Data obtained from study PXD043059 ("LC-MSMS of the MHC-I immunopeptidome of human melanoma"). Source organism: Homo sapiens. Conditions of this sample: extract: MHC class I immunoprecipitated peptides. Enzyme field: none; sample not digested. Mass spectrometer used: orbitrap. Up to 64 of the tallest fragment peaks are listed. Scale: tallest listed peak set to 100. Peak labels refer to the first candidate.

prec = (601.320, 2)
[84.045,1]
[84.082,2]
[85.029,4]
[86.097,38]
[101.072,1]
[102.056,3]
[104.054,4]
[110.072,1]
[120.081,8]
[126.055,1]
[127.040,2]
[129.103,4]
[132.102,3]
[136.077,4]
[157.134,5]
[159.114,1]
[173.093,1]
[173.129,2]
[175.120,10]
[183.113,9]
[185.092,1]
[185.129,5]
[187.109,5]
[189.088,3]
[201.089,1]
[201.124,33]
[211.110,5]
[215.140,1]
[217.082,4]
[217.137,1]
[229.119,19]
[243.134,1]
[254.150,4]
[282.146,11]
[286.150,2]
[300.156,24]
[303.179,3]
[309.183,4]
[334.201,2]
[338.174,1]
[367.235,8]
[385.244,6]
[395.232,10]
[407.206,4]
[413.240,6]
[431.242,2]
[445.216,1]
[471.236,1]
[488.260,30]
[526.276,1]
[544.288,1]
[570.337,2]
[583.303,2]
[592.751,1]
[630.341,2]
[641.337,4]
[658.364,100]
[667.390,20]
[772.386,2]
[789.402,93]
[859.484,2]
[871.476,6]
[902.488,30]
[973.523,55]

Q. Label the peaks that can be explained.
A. 175.120: y1 | 303.179: y2 | 431.242: y3 | 488.260: y4 | 658.364: y6 | 789.402: y7 | 902.488: y8 | 973.523: y9 | 229.119: b2 | 300.156: b3 | 413.240: b4 | 544.288: b5 | 286.150: y2-NH3 | 471.236: y4-NH3 | 641.337: y6-NH3 | 772.386: y7-NH3 | 211.110: b2-H2O | 282.146: b3-H2O | 395.232: b4-H2O | 526.276: b5-H2O | 102.056: a1 | 201.124: a2 | 385.244: a4 | 157.134: int(AL-CO) | 185.129: int(AL) | 84.045: immonium E-H2O | 86.097: immonium L/I | 101.072: immonium Q | 104.054: immonium M

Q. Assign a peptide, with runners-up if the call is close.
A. EVALMGLGQQR
Estimated confidence: almost certain, 99%
Close rivals: none close

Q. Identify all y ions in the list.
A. y1, y2, y3, y4, y6, y7, y8 and y9.

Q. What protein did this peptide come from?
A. Zinc finger SWIM domain-containing protein 5 (ZSWIM5, Q9P217), residues 663 to 673.

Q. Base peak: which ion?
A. The peak at m/z 658.364 is the ion y6, which here means the last 6 residues (GLGQQR), charge 1+.

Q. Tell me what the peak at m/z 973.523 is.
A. m/z: 973.523 | Ion: y9 | Description: the last 9 residues (ALMGLGQQR), charge 1+